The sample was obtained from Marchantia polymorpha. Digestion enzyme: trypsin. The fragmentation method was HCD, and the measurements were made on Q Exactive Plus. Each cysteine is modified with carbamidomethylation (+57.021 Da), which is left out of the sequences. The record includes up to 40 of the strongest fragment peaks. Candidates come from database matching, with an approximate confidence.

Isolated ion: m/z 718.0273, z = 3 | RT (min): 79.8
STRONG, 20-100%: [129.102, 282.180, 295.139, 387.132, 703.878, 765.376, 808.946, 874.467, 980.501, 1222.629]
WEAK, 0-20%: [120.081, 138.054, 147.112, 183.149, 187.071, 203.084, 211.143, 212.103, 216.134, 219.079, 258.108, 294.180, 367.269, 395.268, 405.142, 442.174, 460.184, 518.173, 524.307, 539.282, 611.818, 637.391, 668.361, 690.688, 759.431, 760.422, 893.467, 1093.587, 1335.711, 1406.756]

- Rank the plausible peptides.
  EGAM[Oxidation]MPIAIELSKPEGSTFK (confidence 99%)

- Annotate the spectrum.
  120.081 immonium F
129.102 y_1-H2O
147.112 y_1
183.149 internal PI-CO
187.071 b_2
211.143 internal PI
216.134 internal SK
219.079 internal AM[Oxidation]
258.108 b_3
282.180 internal PIA
294.180 y_2
387.132 b_4-H2O
405.142 b_4
518.173 b_5-H2O
524.307 internal PIAIE
539.282 y_5
611.818 y_11²⁺
637.391 internal PIAIEL
668.361 y_12²⁺
703.878 y_13²⁺
760.422 y_14²⁺
765.376 y_7
808.946 y_15²⁺
874.467 y_16²⁺
893.467 y_8
980.501 y_9
1093.587 y_10
1222.629 y_11
1335.711 y_12
1406.756 y_13